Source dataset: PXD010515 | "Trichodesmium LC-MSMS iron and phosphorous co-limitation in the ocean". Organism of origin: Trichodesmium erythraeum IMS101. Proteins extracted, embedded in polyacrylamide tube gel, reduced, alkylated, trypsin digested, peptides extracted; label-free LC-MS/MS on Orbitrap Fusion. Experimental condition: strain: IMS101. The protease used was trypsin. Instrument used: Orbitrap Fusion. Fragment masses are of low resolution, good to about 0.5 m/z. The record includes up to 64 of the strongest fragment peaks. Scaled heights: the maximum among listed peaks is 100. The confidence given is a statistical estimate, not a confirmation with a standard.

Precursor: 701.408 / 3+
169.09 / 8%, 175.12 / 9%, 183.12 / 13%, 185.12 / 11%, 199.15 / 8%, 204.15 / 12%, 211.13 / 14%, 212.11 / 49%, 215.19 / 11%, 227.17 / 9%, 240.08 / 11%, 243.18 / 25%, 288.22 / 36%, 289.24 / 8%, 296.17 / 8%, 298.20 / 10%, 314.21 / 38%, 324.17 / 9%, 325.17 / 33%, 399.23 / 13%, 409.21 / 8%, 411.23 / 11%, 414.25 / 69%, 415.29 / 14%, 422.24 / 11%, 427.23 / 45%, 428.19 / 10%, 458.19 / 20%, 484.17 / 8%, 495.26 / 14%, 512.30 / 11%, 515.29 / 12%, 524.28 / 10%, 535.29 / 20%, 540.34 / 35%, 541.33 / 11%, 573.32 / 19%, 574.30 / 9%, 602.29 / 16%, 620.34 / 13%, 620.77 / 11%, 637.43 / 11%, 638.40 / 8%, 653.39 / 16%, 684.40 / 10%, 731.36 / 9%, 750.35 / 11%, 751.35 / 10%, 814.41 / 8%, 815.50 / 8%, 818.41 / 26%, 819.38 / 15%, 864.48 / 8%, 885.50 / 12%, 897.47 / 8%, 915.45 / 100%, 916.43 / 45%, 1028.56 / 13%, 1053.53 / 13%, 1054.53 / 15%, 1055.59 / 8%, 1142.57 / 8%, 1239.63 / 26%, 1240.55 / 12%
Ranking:
1. IEALLLPLPNLPSESTPIGK, 99%
Calculated mass: 2101.2035 Da
Bond coverage: 15 of 19
Observed mass: 2101.202 Da
Order not fixed by the main ion series: I1-E2, P7-L8, P17-I18, G19-K20
Annotation:
169.09 / 8% = n/a, 175.12 / 9% = n/a, 183.12 / 13% = n/a, 185.12 / 11% = n/a, 199.15 / 8% = n/a, 204.15 / 12% = y2, 211.13 / 14% = n/a, 212.11 / 49% = n/a, 215.19 / 11% = a2, 227.17 / 9% = n/a, 240.08 / 11% = n/a, 243.18 / 25% = b2, 288.22 / 36% = n/a, 289.24 / 8% = n/a, 296.17 / 8% = b3-H2O, 298.20 / 10% = n/a, 314.21 / 38% = b3, 324.17 / 9% = n/a, 325.17 / 33% = n/a, 399.23 / 13% = a4, 409.21 / 8% = b4-H2O, 411.23 / 11% = n/a, 414.25 / 69% = y4, 415.29 / 14% = y4 isotope, 422.24 / 11% = n/a, 427.23 / 45% = b4, 428.19 / 10% = b4 isotope, 458.19 / 20% = y9++, 484.17 / 8% = n/a, 495.26 / 14% = n/a, 512.30 / 11% = a5, 515.29 / 12% = y5, 524.28 / 10% = n/a, 535.29 / 20% = n/a, 540.34 / 35% = b5, 541.33 / 11% = b5 isotope, 573.32 / 19% = n/a, 574.30 / 9% = n/a, 602.29 / 16% = y6, 620.34 / 13% = y12++, 620.77 / 11% = n/a, 637.43 / 11% = n/a, 638.40 / 8% = n/a, 653.39 / 16% = b6, 684.40 / 10% = n/a, 731.36 / 9% = y7, 750.35 / 11% = n/a, 751.35 / 10% = n/a, 814.41 / 8% = n/a, 815.50 / 8% = n/a, 818.41 / 26% = y8, 819.38 / 15% = y8 isotope, 864.48 / 8% = n/a, 885.50 / 12% = n/a, 897.47 / 8% = y9-H2O, 915.45 / 100% = y9, 916.43 / 45% = y9 isotope, 1028.56 / 13% = y10, 1053.53 / 13% = n/a, 1054.53 / 15% = n/a, 1055.59 / 8% = n/a, 1142.57 / 8% = y11, 1239.63 / 26% = y12, 1240.55 / 12% = y12 isotope